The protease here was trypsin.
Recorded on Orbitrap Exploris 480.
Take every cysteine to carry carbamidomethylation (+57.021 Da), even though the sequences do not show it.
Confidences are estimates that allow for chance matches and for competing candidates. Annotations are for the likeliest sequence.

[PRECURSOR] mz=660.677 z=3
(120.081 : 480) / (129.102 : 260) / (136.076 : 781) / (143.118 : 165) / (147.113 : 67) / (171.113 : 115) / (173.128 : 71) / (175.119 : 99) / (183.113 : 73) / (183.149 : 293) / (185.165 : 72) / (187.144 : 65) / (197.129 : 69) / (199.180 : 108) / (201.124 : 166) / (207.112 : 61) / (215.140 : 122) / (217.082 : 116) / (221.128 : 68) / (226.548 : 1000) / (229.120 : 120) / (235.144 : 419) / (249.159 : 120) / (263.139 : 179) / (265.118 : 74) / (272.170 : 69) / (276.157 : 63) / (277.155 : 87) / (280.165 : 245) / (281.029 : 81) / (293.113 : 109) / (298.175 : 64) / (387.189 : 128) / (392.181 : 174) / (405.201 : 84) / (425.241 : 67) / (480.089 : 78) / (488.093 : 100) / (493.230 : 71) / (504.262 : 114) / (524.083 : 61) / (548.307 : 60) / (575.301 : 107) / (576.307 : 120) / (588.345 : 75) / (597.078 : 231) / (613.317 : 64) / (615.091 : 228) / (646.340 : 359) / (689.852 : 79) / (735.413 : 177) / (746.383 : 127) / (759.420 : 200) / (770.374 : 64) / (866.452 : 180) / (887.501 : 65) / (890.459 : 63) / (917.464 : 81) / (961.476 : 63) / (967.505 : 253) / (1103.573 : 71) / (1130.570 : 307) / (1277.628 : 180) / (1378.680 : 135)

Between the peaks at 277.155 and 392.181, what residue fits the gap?
Measured gap 115.026 versus residue mass 115.027: a match to aspartate (D).

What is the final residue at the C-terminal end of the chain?
Residue: lysine (K).

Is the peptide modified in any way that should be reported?
Yes, record deamidation on Q16.

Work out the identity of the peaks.
147.113 [y1 +K]; 276.157 [y2 +E]; 405.201 [y3 +Q[+0.9840]]; 504.262 [y4 +V]; 575.301 [y5 +A]; 646.340 [y6 +A]; 759.420 [y7 +I]; 887.501 [y8 +Q]; 1103.573 [y10 +SE]; 277.155 [b2 +IY]; 392.181 [b3 +D]; 493.230 [b4 +T]; 129.102 [y1-H2O]; 387.189 [y3-H2O]; 746.383 [b7-H2O]; 249.159 [a2]; 136.076 [immonium Y]

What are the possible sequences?
IYDTLGTLSEQIAAVQ[+0.9840]EK
Estimated confidence: 99%
Other possibilities: nothing close

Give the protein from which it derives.
Uncharacterized protein (Ferpe_1916, H9UEM2), residues 148 to 165.